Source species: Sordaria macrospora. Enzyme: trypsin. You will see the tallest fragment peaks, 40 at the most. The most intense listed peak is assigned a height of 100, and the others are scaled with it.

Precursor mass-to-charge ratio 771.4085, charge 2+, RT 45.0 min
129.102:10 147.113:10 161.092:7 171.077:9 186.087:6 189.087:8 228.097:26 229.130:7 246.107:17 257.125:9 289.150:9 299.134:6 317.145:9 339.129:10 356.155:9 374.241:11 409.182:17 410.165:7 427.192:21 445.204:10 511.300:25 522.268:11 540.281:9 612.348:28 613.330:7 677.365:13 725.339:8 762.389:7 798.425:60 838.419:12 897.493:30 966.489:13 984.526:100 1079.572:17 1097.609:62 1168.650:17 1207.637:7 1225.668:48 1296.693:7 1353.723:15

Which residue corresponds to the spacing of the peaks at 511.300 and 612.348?
They sit 101.048 apart, and that matches threonine (T) (residue mass 101.048).

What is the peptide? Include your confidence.
1. STGAGALSVWTHNLK [0.99]

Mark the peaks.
[(147.113, "y1"), (374.241, "y3"), (511.300, "y4"), (612.348, "y5"), (798.425, "y6"), (897.493, "y7"), (984.526, "y8"), (1097.609, "y9"), (1168.650, "y10"), (1225.668, "y11"), (613.330, "y11 2+"), (1296.693, "y12"), (1353.723, "y13"), (677.365, "y13 2+"), (189.087, "b2"), (246.107, "b3"), (317.145, "b4"), (445.204, "b6"), (129.102, "y1-H2O"), (171.077, "b2-H2O"), (228.097, "b3-H2O"), (299.134, "b4-H2O"), (356.155, "b5-H2O"), (427.192, "b6-H2O"), (540.281, "b7-H2O"), (161.092, "a2"), (289.150, "a4"), (762.389, "precursor-H2O 2+"), (186.087, "internal-GAG"), (257.125, "internal-GAGA")]

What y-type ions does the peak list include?
y1, y3, y4, y5, y6, y7, y8, y9, y10, y11, y12 and y13.

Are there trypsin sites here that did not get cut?
No, none.